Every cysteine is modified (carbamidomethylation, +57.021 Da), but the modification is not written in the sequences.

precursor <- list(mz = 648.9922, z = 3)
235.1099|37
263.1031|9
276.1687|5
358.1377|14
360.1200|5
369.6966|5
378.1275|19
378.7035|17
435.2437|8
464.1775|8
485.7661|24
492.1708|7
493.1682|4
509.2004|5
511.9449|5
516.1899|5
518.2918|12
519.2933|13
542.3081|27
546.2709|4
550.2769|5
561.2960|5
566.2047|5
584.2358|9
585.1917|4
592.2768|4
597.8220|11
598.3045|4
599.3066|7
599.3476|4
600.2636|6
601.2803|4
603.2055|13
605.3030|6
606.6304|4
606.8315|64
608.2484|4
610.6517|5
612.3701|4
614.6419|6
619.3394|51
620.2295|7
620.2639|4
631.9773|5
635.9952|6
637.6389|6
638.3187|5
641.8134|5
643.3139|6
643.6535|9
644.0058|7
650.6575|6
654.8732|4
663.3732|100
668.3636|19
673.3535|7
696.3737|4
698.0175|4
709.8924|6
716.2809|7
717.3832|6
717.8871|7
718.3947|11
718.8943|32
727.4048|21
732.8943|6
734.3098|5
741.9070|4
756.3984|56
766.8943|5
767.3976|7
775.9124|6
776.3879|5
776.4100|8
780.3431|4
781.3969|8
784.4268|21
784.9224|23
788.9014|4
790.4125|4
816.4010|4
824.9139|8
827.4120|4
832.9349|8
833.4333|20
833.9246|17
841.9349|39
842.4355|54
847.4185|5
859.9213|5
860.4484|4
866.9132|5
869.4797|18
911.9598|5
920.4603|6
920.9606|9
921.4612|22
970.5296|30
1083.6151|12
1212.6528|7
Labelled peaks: 663.3732 y11++, 606.8315 y10++, 756.3984 y6, 842.4355 y14++ isotope, 619.3394 y5, 841.9349 y14++, 235.1099 a2, 718.8943 y12-NH3++, 970.5296 y8, 542.3081 y9++, 485.7661 y8++, 784.9224 y13++ isotope, 784.4268 y13++, 727.4048 y12++, 833.4333 y14-NH3++, 378.1275 b3, 869.4797 y7, 378.7035 y6++, 358.1377 int. DNQ, 603.2055 b5-NH3, 518.2918 y4, 1083.6151 y9, 718.3947 y12-H2O++, 597.8220 y10-H2O++, 643.6535 parent-NH3+++ isotope, 263.1031 b2, 776.4100 y13-NH3++ isotope, 435.2437 y7++, 464.1775 a4, 832.9349 y14-H2O++, 492.1708 b4, 716.2809 b6-NH3, 1212.6528 y10, 620.2295 b5, 775.9124 y13-NH3++, 643.3139 parent-NH3+++, 360.1200 b3-H2O, 610.6517 y15+++, 276.1687 y2, 369.6966 y6-H2O++
Top hit: DFDNQLEITIHTLETR [almost certain]
Mods: none | Mass error: -2.1 ppm | Explained intensity: 70% | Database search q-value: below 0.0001 | Observed mass: 1943.955 Da

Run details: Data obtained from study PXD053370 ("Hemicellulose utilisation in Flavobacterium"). The sample comes from Flavobacterium sp. F52. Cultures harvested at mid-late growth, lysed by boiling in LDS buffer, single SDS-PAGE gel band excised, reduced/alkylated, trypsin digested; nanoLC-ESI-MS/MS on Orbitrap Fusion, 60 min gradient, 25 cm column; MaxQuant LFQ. Sample details: strain: DSM2064 (UW101); material: whole cells; medium: minimal A medium with xyloglucan. The digesting enzyme was trypsin. Spectra from Orbitrap Fusion.